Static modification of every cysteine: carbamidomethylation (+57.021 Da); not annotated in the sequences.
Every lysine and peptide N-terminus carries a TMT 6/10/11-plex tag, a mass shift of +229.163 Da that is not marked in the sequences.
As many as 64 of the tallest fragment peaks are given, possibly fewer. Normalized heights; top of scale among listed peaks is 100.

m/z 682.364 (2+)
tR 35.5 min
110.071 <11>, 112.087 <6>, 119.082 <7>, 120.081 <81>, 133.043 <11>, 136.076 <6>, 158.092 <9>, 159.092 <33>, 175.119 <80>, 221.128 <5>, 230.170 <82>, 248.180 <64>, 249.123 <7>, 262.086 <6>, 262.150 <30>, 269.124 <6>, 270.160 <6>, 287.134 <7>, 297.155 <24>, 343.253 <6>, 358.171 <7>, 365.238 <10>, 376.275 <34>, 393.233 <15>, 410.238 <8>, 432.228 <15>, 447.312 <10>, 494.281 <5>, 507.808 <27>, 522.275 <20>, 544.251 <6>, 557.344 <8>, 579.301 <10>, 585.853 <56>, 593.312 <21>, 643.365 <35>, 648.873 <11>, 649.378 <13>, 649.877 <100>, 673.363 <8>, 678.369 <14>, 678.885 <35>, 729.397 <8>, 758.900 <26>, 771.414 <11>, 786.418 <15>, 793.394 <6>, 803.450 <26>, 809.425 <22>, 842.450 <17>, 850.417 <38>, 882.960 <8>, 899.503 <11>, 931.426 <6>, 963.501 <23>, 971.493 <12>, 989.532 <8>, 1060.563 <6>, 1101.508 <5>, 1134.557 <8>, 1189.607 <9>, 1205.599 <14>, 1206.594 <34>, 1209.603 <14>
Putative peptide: YEAPIWAER
Estimated probability: 99%
Competing matches: none found
Chemical formula: C61[13C]4H95N14[15N]O17
Share of listed intensity explained: 32%
Bond coverage: 7 of 8
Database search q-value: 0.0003
Order not shown by the fragments: P4-I5
Labelled peaks:
112.09 → immonium R-NH3
136.08 → immonium Y
158.09 → y1-NH3
159.09 → immonium W
175.12 → y1
230.17 → tag ion
287.13 → y2-NH3
358.17 → y3-NH3
365.24 → a1
393.23 → b1
494.28 → a2
522.28 → b2
544.25 → y4-NH3
593.31 → b3
673.36 → parent-H2O^2
771.41 → y6
803.45 → b5
842.45 → y7
971.49 → y8
989.53 → b6
1060.56 → b7
1189.61 → b8

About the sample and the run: This sample is of Oceanidesulfovibrio marinus origin. The sample: run type: fraction series; strain: CS1; material: cells. The digest was prepared with trypsin. Instrument: Q Exactive Plus; fragmentation: HCD.